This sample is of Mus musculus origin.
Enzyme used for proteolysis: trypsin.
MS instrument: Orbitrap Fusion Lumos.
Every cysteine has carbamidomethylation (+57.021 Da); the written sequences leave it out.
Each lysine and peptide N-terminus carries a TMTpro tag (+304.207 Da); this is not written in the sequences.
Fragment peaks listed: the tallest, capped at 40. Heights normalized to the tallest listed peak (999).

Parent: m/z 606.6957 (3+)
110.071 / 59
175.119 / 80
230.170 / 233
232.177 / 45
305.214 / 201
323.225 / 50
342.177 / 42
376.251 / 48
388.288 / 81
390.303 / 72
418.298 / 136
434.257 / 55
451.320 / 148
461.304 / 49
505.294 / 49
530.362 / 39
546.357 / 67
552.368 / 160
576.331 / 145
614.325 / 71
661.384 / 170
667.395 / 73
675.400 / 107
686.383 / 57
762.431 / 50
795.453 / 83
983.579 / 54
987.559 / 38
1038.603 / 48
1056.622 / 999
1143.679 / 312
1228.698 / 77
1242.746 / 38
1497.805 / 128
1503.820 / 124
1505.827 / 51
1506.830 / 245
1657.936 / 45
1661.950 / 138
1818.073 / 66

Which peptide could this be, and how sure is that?
* EAAVPKPSAPSR (confident)

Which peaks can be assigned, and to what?
1143.68 is y_8; 305.21 is intact tag; 576.33 is b_3; 675.40 is b_4; 175.12 is y_1; 614.33 is y_6; 1818.07 is parent; 434.26 is b_1; 505.29 is b_2; 342.18 is y_3-NH3; 1242.75 is y_9

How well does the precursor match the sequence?
Error -0.2 ppm vs. calculated m/z 606.6958.

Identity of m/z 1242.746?
At m/z 1242.746: y_9, corresponding to the last 9 residues (VPKPSAPSR), charge 1+.

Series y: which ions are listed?
y1, y6, y8 and y9.